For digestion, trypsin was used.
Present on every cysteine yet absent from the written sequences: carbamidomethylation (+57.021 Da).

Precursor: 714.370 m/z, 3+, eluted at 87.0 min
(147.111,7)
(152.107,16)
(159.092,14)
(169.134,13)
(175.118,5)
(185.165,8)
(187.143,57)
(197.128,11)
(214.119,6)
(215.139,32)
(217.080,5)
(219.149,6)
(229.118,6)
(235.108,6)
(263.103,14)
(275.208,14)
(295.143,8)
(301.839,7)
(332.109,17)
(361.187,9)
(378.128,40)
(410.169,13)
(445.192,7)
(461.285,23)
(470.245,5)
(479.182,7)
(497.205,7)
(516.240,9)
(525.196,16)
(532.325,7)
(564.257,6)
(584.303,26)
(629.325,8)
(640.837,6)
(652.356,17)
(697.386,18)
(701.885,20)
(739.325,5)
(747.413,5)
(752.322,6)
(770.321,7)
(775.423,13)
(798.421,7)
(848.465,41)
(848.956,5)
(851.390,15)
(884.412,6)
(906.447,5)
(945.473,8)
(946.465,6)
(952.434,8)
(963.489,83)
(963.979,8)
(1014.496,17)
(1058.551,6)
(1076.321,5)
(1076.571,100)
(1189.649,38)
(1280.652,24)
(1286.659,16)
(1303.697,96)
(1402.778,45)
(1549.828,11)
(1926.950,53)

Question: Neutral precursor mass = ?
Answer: The expression (m/z − 1.00728) × 3 evaluates to 2140.088 Da.

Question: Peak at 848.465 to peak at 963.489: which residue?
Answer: The gap comes to 115.024. The residue that fits is aspartate (D), residue mass 115.027.

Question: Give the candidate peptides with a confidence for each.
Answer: {"LTN[+0.9840]DFFVNLLDTNTAWKK": "98%"}

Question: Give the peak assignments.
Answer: 147.111 y1+; 159.092 Imm-W; 187.143 a2+; 197.128 b2-H2O+; 214.119 internal VN; 215.139 b2+; 217.080 internal TN[+0.9840]; 229.118 internal LD; 235.108 internal DF-CO; 263.103 internal DF; 275.208 y2+; 295.143 internal FF; 332.109 internal TN[+0.9840]D; 361.187 internal FVN; 378.128 internal N[+0.9840]DF; 410.169 internal DFF; 445.192 b4+; 461.285 y3+; 525.196 internal N[+0.9840]DFF; 532.325 y4+; 652.356 y11++; 701.885 y12++; 739.325 b6+; 747.413 y6+; 775.423 y13++; 848.465 y7+; 848.956 y14++; 945.473 y8-H2O+; 946.465 y8-NH3+; 952.434 b8+; 963.489 y8+; 963.979 y16++; 1014.496 y17++; 1058.551 y9-H2O+; 1076.571 y9+; 1189.649 y10+; 1286.659 y11-NH3+; 1303.697 y11+; 1402.778 y12+; 1549.828 y13+; 1926.950 y16+